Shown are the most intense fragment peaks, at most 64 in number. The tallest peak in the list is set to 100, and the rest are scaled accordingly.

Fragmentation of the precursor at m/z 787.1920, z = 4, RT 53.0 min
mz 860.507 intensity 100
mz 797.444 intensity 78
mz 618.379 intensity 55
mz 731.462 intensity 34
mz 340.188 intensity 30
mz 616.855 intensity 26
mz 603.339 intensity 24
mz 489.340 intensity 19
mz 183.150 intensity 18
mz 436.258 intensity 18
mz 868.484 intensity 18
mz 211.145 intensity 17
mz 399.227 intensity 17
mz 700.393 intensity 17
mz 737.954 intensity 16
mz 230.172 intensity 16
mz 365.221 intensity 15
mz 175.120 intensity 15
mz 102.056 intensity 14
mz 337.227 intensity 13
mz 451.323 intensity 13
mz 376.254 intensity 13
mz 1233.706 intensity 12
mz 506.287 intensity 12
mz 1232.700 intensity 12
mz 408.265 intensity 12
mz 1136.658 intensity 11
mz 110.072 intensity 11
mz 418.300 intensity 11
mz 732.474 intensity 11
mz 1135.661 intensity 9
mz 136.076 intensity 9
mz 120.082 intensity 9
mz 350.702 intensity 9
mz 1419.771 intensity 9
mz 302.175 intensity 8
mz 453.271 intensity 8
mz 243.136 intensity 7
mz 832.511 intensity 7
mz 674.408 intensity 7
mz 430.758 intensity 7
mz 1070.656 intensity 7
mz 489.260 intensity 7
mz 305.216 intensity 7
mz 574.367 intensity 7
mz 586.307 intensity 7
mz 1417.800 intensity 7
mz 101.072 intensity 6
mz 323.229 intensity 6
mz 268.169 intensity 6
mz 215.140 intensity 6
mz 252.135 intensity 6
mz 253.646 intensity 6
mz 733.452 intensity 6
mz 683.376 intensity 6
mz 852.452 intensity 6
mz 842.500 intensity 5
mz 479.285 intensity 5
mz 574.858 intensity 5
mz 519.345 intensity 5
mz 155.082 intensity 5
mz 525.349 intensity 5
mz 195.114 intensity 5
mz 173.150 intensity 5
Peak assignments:
860.507: b5
797.444: y7
618.379: b3
731.462: b4
340.188: int(LEP)
616.855: y12^2+
603.339: y5
489.340: b2
183.150: int(PL-28)
436.258: int(PPGLA)
868.484: y8
211.145: int(PL)
399.227: y7^2+
700.393: y6
365.221: int(PPGL)
175.120: y1
102.056: Imm-E
376.254: b1
1233.706: y12 isotope
506.287: y4
1232.700: y12
110.072: Imm-H
350.702: y6^2+
302.175: y5^2+
453.271: int(LEPL)
243.136: int(LE)
832.511: a5
1070.656: b7
489.260: y4-17
305.216: intact tag
586.307: y5-17
268.169: int(PGL)
215.140: int(LE-28)
252.135: int(PPG)
253.646: y4^2+
683.376: y6-17
842.500: b5-18
155.082: int(PG)
195.114: int(PP)
Putative peptide: [TMTpro]-ALELEPLELEGSLAGSPPGLAPPPPPHR - 90%
Modified residues: a TMTpro tag on the N-terminus
Precursor error: +7.8 ppm
Intensity explained: 76%
Backbone bonds with an ion: 13 of 27
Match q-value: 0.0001
Source protein: Proline-rich protein 7 (Prr7, Q3V0I2)
Location: 53-80
Neutral mass: 3144.739 Da
Residues the ladder does not order: P6-L7, E8-S16, P17-L20, P25-H27

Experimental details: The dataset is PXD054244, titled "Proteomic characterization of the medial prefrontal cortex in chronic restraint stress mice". The specimen is from Mus musculus. Recorded for this sample: material: medial prefrontal cortex. Proteins were cut into peptides with trypsin. Instrument of acquisition: Orbitrap Fusion Lumos.